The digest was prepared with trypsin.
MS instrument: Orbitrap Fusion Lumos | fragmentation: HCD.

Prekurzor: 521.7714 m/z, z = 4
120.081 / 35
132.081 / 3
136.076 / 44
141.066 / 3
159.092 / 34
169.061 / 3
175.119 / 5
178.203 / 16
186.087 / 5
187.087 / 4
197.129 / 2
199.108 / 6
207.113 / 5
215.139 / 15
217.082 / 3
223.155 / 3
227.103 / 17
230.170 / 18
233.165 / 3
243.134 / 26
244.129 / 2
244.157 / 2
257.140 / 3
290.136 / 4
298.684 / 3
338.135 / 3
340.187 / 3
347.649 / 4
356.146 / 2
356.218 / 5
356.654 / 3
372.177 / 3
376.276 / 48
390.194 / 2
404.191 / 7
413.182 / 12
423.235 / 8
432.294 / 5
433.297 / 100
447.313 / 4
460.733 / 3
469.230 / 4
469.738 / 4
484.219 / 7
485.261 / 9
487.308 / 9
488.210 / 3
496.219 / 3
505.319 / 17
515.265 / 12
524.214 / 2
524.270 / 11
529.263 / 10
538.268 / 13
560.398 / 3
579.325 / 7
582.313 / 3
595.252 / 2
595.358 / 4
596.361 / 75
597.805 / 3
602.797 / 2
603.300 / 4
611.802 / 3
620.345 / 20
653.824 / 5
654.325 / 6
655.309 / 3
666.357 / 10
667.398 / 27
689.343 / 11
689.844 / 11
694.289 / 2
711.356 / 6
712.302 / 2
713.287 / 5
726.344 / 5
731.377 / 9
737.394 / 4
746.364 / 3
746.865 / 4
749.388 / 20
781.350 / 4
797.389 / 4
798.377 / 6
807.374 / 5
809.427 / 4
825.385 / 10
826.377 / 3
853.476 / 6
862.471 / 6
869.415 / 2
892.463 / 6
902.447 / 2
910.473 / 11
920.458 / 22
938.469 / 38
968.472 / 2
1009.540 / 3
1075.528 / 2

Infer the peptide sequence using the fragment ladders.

Precursor m/z 521.7714, charge 4+, neutral mass 2083.056 Da.

y fragments, read from the C-terminus, starting with one water and one proton (19.018):
y1 376.276: +357.258 = K(+229.16)
y2 505.319: +129.043 = E
y3 620.345: +115.026 = D
y4 749.388: +129.043 = E
y5 862.471: +113.083 = L/I
y6 1009.540: +147.069 = F
From the end of the y ladder to the whole peptide (MH+): 1074.52 = an open gap

Stepping through the b ions from the N-terminus, beginning from a proton (1.007):
b2 217.082: +216.075 = tentatively D + T, or E + S, order unknown
b4 488.210: +271.128 = tentatively D + R, order unknown
b6 712.302: +224.092 = tentatively H + S, order unknown
b7 825.385: +113.083 = L/I
b8 938.469: +113.084 = L/I
b9 1075.528: +137.059 = H

Putting the steps together: <gap 216.075><gap 271.128><gap 224.092>LLHFLEDEK[+229.1629]. This is not a full sequence. L is written for L/I.

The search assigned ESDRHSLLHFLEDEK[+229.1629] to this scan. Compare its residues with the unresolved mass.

ES weighs 216.075, for the gap of 216.075.
DR weighs 271.128, for the gap of 271.128.
HS weighs 224.091, for the gap of 224.092.
The peptide's calculated mass is 2083.054 Da.

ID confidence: near certain
Peak labels: 120.08 imm. F | 217.08 b2 | 230.17 whole tag | 244.16 y2-H2O(2+) | 347.65 b6-H2O(2+) | 356.65 b6(2+) | 376.28 y1 | 404.19 b7-H2O(2+) | 460.73 b8-H2O(2+) | 469.74 b8(2+) | 487.31 y2-H2O | 488.21 b4 | 505.32 y2 | 529.26 b9-H2O(2+) | 538.27 b9(2+) | 602.80 b10-H2O(2+) | 611.80 b10(2+) | 620.35 y3 | 694.29 b6-H2O | 712.30 b6 | 731.38 y4-H2O | 749.39 y4 | 797.39 a7 | 807.37 b7-H2O | 825.39 b7 | 862.47 y5 | 910.47 a8 | 920.46 b8-H2O | 938.47 b8 | 1009.54 y6 | 1075.53 b9